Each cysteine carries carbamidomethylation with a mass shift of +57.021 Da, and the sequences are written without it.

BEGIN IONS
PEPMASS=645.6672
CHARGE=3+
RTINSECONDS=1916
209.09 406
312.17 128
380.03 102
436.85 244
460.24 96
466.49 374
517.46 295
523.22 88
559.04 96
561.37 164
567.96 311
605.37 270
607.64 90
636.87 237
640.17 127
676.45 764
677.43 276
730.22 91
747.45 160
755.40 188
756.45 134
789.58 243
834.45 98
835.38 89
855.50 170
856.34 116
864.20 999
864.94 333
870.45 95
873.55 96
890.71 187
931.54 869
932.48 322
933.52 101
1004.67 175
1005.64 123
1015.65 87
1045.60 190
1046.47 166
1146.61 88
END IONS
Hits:
- HAPSLVALTNPSANSYHR (prob. 99%)
Modifications: none; Elemental formula: C84H131N27O26; Explained intensity: 62%; Backbone bonds with an ion: 8 of 17; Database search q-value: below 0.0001
Marked peaks: [(312.17, "y2"), (747.45, "y6"), (834.45, "y7"), (931.54, "y8"), (466.49, "y8++"), (1045.60, "y9"), (523.22, "y9++"), (1146.61, "y10"), (864.20, "y16++"), (209.09, "b2"), (605.37, "b6"), (789.58, "b8"), (1004.67, "b10"), (436.85, "b9-H2O++"), (676.45, "y5 or b7"), (890.71, "b9 or y17-H2O++"), (932.48, "y8 isotope"), (1005.64, "b10 isotope")]

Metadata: Taxon: Cutibacterium granulosum DSM 20700. Digestion enzyme: trypsin. Tandem mass spectra were obtained on Orbitrap Fusion Lumos by means of CID fragmentation. Low-resolution MS/MS; allow 0.5 m/z on fragment masses.